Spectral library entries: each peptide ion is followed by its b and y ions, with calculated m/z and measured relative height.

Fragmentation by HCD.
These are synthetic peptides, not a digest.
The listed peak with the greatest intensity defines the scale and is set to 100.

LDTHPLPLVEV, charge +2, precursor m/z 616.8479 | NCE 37
(229.118 : 100) b2
(677.362 : 57) b6
(887.499 : 53) b8
(467.225 : 42) b4
(118.086 : 22) y1
(564.278 : 19) b5
(986.567 : 15) b9
(774.414 : 11) b7
(387.711 : 9) b7²⁺
(247.129 : 6) y2
(339.184 : 4) b6²⁺
(1115.609 : 3) b10
(346.197 : 2) y3
(444.253 : 1) b8²⁺
(556.334 : 1) y5

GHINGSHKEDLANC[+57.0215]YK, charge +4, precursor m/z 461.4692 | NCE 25
(584.250 : 100) y4
(655.287 : 44) y5
(538.249 : 41) b10²⁺
(359.169 : 32) b10³⁺
(594.791 : 31) b11²⁺
(195.088 : 30) b2
(470.207 : 28) y3
(396.863 : 17) b11³⁺
(630.310 : 15) b12²⁺
(420.542 : 12) b12³⁺
(310.176 : 11) y2
(550.263 : 11) y14³⁺
(328.147 : 9) y5²⁺
(308.172 : 9) b3
(639.301 : 9) y10²⁺
(480.736 : 9) b9²⁺
(768.371 : 8) y6
(506.724 : 8) y8²⁺
(292.628 : 7) y4²⁺
(147.113 : 6) y1
(1012.440 : 5) y8
(711.328 : 4) y12²⁺
(458.557 : 4) b13³⁺
(570.771 : 3) y9²⁺
(512.568 : 3) y13³⁺
(566.268 : 3) b6
(416.215 : 3) b8²⁺
(479.236 : 2) b5
(767.347 : 2) b14²⁺
(687.331 : 2) b13²⁺
(422.215 : 2) b4
(703.327 : 2) b7
(511.900 : 2) b14³⁺
(384.689 : 2) y6²⁺
(426.536 : 1) y10³⁺
(235.607 : 1) y3²⁺
(352.167 : 1) b7²⁺
(883.398 : 1) y7
(155.592 : 1) y2²⁺
(1075.492 : 1) b10

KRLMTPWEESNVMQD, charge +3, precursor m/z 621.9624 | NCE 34
(686.838 : 100) b11²⁺
(736.372 : 69) b12²⁺
(134.045 : 62) y1
(262.103 : 61) y2
(586.300 : 32) b9²⁺
(629.816 : 27) b10²⁺
(521.779 : 21) b8²⁺
(630.376 : 12) b5
(801.892 : 11) b13²⁺
(1042.550 : 10) b8
(393.144 : 10) y3
(529.328 : 9) b4
(457.257 : 8) b7²⁺
(913.508 : 8) b7
(1171.593 : 4) b9
(285.203 : 4) b2
(364.218 : 3) b6²⁺
(1372.668 : 3) b11
(398.287 : 2) b3
(1258.625 : 2) b10

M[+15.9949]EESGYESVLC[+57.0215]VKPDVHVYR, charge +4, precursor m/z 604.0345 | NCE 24
(693.372 : 100) y11²⁺
(337.193 : 91) y5²⁺
(636.830 : 81) y10²⁺
(786.422 : 56) y13²⁺
(670.003 : 42) y17³⁺
(850.943 : 29) y14²⁺
(640.993 : 29) y16³⁺
(277.085 : 27) b2
(567.631 : 26) y14³⁺
(713.018 : 24) y18³⁺
(406.128 : 24) b3
(870.876 : 23) b15²⁺
(462.583 : 22) y11³⁺
(524.617 : 18) y13³⁺
(507.280 : 17) y8²⁺
(742.906 : 16) y12²⁺
(621.986 : 15) y15³⁺
(885.458 : 14) y7
(437.251 : 13) y3
(556.814 : 12) y9²⁺
(960.985 : 11) y16²⁺
(929.319 : 11) b8
(842.287 : 11) b7
(287.658 : 10) y4²⁺
(495.606 : 8) y12³⁺
(443.233 : 8) y7²⁺
(424.889 : 7) y10³⁺
(713.245 : 6) b6
(659.629 : 4) b17³⁺
(1028.388 : 3) b9
(932.475 : 3) y15²⁺
(493.160 : 3) b4
(338.182 : 3) y2
(175.119 : 3) y1
(1004.501 : 3) y17²⁺

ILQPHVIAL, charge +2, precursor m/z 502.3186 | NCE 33
(649.403 : 100) y6
(227.175 : 89) b2
(688.414 : 86) b6
(203.139 : 84) y2
(132.102 : 80) y1
(552.350 : 65) y5
(589.346 : 45) b5
(344.711 : 26) b6²⁺
(801.498 : 25) b7
(777.462 : 23) y7
(890.546 : 22) y8
(355.234 : 21) b3
(295.176 : 18) b5²⁺
(872.535 : 15) b8
(415.292 : 4) y4
(401.253 : 4) b7²⁺
(316.223 : 4) y3
(445.777 : 2) y8²⁺

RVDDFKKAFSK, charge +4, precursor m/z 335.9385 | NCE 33
(486.231 : 100) b4
(371.204 : 61) b3
(234.145 : 44) y2
(256.177 : 32) b2
(147.113 : 31) y1
(452.250 : 28) y4
(580.345 : 26) y5
(381.213 : 21) y3
(285.841 : 18) y7³⁺
(354.724 : 7) y6²⁺
(708.440 : 7) y6
(761.394 : 6) b6
(633.299 : 6) b5
(428.258 : 5) y7²⁺
(290.676 : 3) y5²⁺

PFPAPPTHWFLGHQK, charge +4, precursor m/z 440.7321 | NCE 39
(245.128 : 100) b2
(729.404 : 42) y6
(469.252 : 41) y4
(413.218 : 36) b4
(582.336 : 31) y5
(915.484 : 30) y7
(412.230 : 27) y3
(275.171 : 26) y2
(342.181 : 23) b3
(147.113 : 21) y1
(526.775 : 17) y8²⁺
(674.352 : 14) y11²⁺
(674.846 : 11) b12²⁺
(625.825 : 11) y10²⁺
(1250.643 : 7) y10
(1052.542 : 6) y8
(577.299 : 5) y9²⁺
(510.271 : 5) b5
(1153.590 : 4) y9
(206.619 : 3) y3²⁺
(743.375 : 1) b13²⁺
(458.245 : 1) y7²⁺

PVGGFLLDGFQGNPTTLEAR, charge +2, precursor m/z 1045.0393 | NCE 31
(1405.671 : 100) y13
(1290.644 : 51) y12
(571.324 : 45) b6
(1518.755 : 41) y14
(787.431 : 40) y7
(458.240 : 37) b5
(375.199 : 30) y3
(958.495 : 24) y9
(684.408 : 24) b7
(1631.839 : 17) y15
(488.283 : 17) y4
(246.156 : 16) y2
(799.435 : 15) b8
(1086.554 : 15) y10
(311.171 : 14) b4
(1233.622 : 14) y11
(197.128 : 11) b2
(901.474 : 10) y8
(175.119 : 9) y1
(589.330 : 8) y5
(254.150 : 8) b3
(1302.648 : 7) b13
(1892.950 : 7) y18
(759.881 : 6) y14²⁺
(690.378 : 3) y6

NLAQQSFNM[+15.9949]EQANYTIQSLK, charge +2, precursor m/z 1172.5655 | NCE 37
(228.134 : 100) b2
(299.171 : 51) b3
(347.229 : 41) y3
(475.287 : 35) y4
(689.419 : 31) y6
(588.372 : 30) y5
(147.113 : 25) y1
(1037.563 : 19) y9
(852.483 : 19) y7
(966.525 : 15) y8
(260.197 : 14) y2
(427.230 : 11) b4
(1165.621 : 8) y10
(555.289 : 5) b5
(1294.664 : 4) y11